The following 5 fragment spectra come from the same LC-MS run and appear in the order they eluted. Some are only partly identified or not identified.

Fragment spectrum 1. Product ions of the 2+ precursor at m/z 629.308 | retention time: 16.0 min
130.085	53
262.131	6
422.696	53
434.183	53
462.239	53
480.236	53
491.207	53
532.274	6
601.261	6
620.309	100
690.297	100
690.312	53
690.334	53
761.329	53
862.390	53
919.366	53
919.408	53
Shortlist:
* QPIGTAAQGGDDK - firm, 99%
Explained peaks: 262.131 [y2+], 434.183 [y4+], 491.207 [y5+], 690.312 [y7+], 761.329 [y8+], 862.390 [y9+], 919.408 [y10+], 130.085 [y1-NH3+], 601.261 [y6-H2O+], 422.696 [y9-H2O++], 480.236 [b5-NH3+], 620.309 [p-H2O++]

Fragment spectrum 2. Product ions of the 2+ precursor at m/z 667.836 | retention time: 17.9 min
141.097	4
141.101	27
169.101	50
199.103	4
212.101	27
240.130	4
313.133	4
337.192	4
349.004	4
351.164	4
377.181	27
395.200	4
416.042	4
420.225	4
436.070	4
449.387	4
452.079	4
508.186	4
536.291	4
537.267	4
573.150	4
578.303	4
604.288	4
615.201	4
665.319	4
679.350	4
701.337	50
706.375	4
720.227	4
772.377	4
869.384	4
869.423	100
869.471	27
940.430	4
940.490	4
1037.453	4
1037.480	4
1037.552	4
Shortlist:
* EPAPAPAPAAEEGK - fair, 80%
* other - speculative, 20%
Explained peaks: 604.288 [y6+], 701.337 [y7+], 351.164 [y7++], 772.377 [y8+], 869.423 [y9+], 940.490 [y10+], 1037.552 [y11+], 395.200 [b4+], 377.181 [b4-H2O+], 199.103 [a2+], 240.130 [int(APA)], 537.267 [int(PAPAAE)]

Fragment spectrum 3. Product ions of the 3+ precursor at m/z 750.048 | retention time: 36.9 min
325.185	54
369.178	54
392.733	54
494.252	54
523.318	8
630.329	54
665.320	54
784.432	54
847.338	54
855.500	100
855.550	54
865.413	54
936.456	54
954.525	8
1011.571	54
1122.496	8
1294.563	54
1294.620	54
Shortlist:
* HAGDLGNVTAGEDGVAPINVVDK - good, 90%
Explained peaks: 784.432 [y7+], 392.733 [y7++], 855.500 [y8+], 954.525 [y9+], 1011.571 [y10+], 494.252 [b5+], 665.320 [b7+], 865.413 [b9+], 936.456 [b10+], 1122.496 [b12+], 1294.563 [b14+], 1294.620 [y13-H2O+], 325.185 [int(PIN)], 523.318 [int(PINVV)]

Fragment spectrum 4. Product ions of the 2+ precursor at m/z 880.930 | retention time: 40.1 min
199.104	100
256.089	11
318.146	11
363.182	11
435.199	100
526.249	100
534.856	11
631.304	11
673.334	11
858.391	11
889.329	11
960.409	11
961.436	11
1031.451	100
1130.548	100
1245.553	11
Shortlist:
* VVIGM[+15.9949]DVAASEFYSEK - good, 90%
Explained peaks: 363.182 [y3+], 526.249 [y4+], 673.334 [y5+], 960.409 [y8+], 1031.451 [y9+], 1130.548 [y10+], 1245.553 [y11+], 631.304 [b6+], 318.146 [int(IGM[+15.9949])]

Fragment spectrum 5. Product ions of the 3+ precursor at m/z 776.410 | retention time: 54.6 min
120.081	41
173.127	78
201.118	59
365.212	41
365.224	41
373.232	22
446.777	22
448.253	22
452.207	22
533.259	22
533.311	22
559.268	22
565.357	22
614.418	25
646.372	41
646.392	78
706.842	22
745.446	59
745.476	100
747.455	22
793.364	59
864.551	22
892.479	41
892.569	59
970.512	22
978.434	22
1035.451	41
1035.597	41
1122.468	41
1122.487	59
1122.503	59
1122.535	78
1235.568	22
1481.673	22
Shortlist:
* TVPPAVPAIVFLSGGQSEEEATK - good, 90%
Explained peaks: 448.253 [y4+], 793.364 [y7+], 978.434 [y9+], 1035.451 [y10+], 1122.487 [y11+], 1235.568 [y12+], 1481.673 [y14+], 201.118 [b2+], 559.268 [y5-H2O+], 452.207 [y8-H2O++], 173.127 [a2+], 365.212 [int(VPPA)], 533.311 [int(PPAVPA)], 120.081 [Imm-F]

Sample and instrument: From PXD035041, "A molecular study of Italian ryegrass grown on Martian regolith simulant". The sample analysed here came from Lolium multiflorum. Italian ryegrass (Lolium multiflorum) was grown for 14 days on normal soil or on a Martian regolith simulant (MMS-1) to study molecular responses. Leaf and root proteomes were profiled in three biological replicates per condition, alongside gene expression, microscopy and soil analyses. Recorded for this sample: material: root. Peptides were produced with trypsin as the protease. Mass spectrometer: TripleTOF 6600.